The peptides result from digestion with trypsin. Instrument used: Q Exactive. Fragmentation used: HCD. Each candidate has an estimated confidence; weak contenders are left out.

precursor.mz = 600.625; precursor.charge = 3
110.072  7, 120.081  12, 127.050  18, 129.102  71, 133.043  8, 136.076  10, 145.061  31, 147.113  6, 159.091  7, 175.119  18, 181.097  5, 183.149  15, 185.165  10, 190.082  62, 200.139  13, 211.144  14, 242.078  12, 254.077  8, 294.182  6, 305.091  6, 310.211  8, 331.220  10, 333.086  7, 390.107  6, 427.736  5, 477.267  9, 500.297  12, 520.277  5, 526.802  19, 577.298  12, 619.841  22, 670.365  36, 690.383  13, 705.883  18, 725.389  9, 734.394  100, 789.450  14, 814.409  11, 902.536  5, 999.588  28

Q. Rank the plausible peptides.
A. [Carbamidomethyl]-DC[Carbamidomethyl]GATWVVLGHSERR
Conf.: 85%
Not ruled out: D[Carbamidomethyl]C[Carbamidomethyl]GATWVVLGHSERR, 5%

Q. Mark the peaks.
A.
* 175.119 = y1
* 331.220 = y2
* 427.736 = y7++
* 477.267 = y8++
* 526.802 = y9++
* 619.841 = y10++
* 670.365 = y11++
* 705.883 = y12++
* 734.394 = y13++
* 814.409 = y14++
* 333.086 = b2
* 390.107 = b3
* 725.389 = y13-H2O++
* 145.061 = a1
* 305.091 = a2
* 110.072 = immonium H
* 133.043 = immonium C(cam)
* 159.091 = immonium W

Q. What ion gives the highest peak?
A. Identity of m/z 734.394: y13++ - the last 13 residues (GATWVVLGHSERR), charge 2+.